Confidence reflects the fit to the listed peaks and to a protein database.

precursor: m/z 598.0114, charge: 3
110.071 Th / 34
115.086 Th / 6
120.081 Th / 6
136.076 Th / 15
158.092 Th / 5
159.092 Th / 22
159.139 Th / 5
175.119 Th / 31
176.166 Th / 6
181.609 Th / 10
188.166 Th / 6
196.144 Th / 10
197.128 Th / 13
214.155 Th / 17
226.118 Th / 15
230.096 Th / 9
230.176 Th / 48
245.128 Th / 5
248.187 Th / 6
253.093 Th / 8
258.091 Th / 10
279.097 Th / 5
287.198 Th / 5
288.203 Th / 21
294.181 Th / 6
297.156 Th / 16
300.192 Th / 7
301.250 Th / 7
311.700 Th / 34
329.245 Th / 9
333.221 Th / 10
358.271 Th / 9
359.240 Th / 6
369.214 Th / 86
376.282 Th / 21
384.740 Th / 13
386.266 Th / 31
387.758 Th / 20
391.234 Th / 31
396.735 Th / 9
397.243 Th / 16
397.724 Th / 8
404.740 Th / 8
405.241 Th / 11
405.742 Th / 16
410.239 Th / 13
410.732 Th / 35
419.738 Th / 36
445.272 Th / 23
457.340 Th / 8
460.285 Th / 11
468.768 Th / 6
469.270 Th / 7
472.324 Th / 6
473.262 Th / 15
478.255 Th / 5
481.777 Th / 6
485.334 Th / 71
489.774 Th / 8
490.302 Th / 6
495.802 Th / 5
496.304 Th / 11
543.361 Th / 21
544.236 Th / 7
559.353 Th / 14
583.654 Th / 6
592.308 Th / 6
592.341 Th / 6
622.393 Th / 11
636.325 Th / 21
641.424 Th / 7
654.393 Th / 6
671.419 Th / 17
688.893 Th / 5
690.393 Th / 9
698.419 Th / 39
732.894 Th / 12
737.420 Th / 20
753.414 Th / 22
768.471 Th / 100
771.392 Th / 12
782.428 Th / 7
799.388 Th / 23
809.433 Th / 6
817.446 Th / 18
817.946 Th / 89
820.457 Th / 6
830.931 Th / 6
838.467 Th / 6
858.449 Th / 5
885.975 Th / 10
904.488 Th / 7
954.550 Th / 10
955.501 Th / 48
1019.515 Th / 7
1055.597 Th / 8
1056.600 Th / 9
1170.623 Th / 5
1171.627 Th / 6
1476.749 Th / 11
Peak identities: y1 +R = 175.12, y3 +IA = 359.24, y4 +L = 472.32, y5 +A = 543.36, y6 +Q = 671.42, y7 +P = 768.47, y7++ = 384.74, y8 +W = 954.55, y9 +T = 1055.60, y10 +D = 1170.62, y13++ +VVH = 753.41, b3 +[TMT6plex]-GVV = 485.33, b4 +H = 622.39, b4++ = 311.70, b5 +D = 737.42, b5++ = 369.21, b6 +T = 838.47, b6++ = 419.74, y1-NH3 = 158.09, y6-NH3 = 654.39, y8-NH3++ = 469.27, b6-H2O = 820.46, b6-H2O++ = 410.73, a3 = 457.34, internal-PQ = 226.12, internal-HD = 253.09, internal-PQA = 297.16, internal-PQAL = 410.24, imm. H = 110.07, imm. W = 159.09, y9 13C = 1056.60, y10 13C = 1171.63
Candidates, best first:
1. [TMT6plex]-GVVHDTWPQALIAR (99%)
Precursor error: +7.2 ppm
Bond coverage: 11 of 13
Protein: PTS system galactitol-specific EIIA component (gatA, P69814)
Position in protein: 30-43
Protein's organism: Escherichia coli
Observed mass: 1791.012 Da

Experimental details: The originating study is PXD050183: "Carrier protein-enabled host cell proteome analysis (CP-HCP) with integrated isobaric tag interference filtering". This one is from Escherichia coli. Sample details: strain: DH5-alpha; material: cell lysate digest; medium: LB broth. The protease used was trypsin. The instrument in this experiment was Orbitrap Fusion; ions were fragmented by HCD.